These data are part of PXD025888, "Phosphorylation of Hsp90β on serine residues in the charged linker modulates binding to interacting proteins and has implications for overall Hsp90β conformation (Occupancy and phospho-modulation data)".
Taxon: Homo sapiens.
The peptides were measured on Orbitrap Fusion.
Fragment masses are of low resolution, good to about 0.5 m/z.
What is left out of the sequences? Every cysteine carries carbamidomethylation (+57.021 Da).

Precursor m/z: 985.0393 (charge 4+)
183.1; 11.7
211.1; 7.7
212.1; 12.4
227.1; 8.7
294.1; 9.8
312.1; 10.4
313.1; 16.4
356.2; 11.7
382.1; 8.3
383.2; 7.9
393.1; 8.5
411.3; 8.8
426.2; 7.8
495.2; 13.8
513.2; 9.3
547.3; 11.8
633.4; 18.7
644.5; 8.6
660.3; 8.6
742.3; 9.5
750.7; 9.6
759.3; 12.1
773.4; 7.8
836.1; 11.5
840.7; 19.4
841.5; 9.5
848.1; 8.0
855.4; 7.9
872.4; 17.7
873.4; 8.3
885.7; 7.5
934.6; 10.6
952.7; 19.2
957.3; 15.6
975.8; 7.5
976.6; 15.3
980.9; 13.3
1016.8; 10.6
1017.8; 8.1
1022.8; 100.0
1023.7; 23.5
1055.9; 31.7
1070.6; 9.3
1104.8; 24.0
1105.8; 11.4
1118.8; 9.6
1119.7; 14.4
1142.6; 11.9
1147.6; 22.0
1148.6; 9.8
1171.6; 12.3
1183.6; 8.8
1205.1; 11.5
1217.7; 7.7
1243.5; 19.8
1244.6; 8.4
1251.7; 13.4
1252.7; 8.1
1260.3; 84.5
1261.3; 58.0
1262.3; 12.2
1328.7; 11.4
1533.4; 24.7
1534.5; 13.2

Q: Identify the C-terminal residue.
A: Lysine, i.e. K.

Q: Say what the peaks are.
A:
mz,ion
633.4,y5
848.1,y15^2
1070.6,y20^2
1147.6,y22^2 +GP
1260.3,y24^2 +PQ
840.7,y24^3
1533.4,y29^2
1022.8,y29^3
1104.8,y31^3 +FV
1142.6,y32^3 +L
1205.1,y34^3 +TS
211.1,b2 +IP
426.2,b4 +NT
513.2,b5 +S
773.4,b7 +LF
872.4,b8 +V
1183.6,b11 +PLT
855.4,b8-NH3
183.1,a2
952.7,y27^3 or b9-NH3
1055.9,y30^3 or b21-H2O^2
1171.6,b23^2 or y33^3
980.9,precursor-H2O^4
873.4,b8 M+1

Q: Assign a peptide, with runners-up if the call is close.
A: IPNTSLFVPLTVK[Label:13C(6)15N(2)]PQGPSADGDVGAELTR[Label:13C(6)15N(4)]PLDK[Label:13C(6)15N(2)]NEVK[Label:13C(6)15N(2)] (98%)

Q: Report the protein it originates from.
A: ATP-dependent RNA helicase SUPV3L1, mitochondrial (SUPV3L1, Q8IYB8), residues 58 to 94.

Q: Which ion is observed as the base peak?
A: m/z 1022.8 is due to y29^3, that is, the last 29 residues (PLTVKPQGPSADGDVGAELTRPLDKNEVK), charge 3+.

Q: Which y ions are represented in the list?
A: y5, y15, y20, y22, y24, y29, y31, y32 and y34.